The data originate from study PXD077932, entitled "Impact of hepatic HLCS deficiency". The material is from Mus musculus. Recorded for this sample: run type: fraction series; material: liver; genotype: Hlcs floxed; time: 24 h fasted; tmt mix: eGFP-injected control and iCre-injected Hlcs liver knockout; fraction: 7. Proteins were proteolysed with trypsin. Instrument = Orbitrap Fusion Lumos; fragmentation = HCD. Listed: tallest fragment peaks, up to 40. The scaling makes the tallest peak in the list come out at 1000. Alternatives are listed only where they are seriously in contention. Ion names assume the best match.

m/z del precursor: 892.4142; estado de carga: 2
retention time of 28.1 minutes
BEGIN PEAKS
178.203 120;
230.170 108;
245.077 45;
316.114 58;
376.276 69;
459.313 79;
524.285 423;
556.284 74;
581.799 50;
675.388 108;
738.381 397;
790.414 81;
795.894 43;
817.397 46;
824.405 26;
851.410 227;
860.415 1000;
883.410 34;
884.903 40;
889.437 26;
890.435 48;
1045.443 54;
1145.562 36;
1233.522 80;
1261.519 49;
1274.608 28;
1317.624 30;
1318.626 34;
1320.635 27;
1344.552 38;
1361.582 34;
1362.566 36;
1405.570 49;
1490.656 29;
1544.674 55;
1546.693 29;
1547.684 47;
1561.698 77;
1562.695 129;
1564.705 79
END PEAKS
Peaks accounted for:
376.276,y1
556.284,y7++
245.077,b2
316.114,b3
1045.443,b9
1261.519,b11
459.313,y2-CH4SO
675.388,y4-CH4SO
790.414,y5-CH4SO
524.285,y7-CH4SO++
1344.552,b12-CH4SO
1233.522,a11
860.415,precursor-CH4SO++
883.410,precursor-H2O++
230.170,cleaved tag
Likeliest peptide: EDALEDTRDSEM(+15.99)K(+229.16) - leaning
Measured neutral mass: 1782.814 Da